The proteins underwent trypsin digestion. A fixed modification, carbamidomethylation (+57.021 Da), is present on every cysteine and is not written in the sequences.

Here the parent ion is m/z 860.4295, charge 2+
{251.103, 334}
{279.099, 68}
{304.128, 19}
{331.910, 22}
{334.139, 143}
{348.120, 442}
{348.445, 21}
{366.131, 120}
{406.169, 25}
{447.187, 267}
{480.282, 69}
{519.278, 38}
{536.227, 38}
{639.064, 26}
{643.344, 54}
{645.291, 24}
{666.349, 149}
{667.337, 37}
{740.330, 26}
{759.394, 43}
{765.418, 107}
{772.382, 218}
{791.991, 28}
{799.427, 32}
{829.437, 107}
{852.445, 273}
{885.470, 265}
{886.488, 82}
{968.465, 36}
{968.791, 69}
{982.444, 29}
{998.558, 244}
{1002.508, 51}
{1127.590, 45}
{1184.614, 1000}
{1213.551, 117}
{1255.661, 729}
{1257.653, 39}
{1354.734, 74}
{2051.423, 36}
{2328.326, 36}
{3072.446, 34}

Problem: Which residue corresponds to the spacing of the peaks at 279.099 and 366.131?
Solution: They sit 87.032 apart, and that matches serine (S) (residue mass 87.032).

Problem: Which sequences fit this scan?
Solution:
  DYSVAGEILEYYGIK [99%]

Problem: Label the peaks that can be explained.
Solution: 251.103 (a(2)) | 279.099 (b(2)) | 348.120 (b(3)-H2O) | 366.131 (b(3)) | 447.187 (b(4)-H2O) | 480.282 (y(4)) | 536.227 (b(5)) | 643.344 (y(5)) | 772.382 (y(6)) | 885.470 (y(7)) | 998.558 (y(8)) | 1127.590 (y(9)) | 1184.614 (y(10)) | 1255.661 (y(11)) | 1354.734 (y(12))
Another precursor seems to contribute: VTHPISEDYGNVFEYGM(ox)IYQNLSVFSGLDK, 4+, precursor 860.41. Ions: 519.278 (y(5)) | 666.349 (y(6)) | 765.418 (y(7)) | 852.445 (y(8)) | 1213.551 (b(11))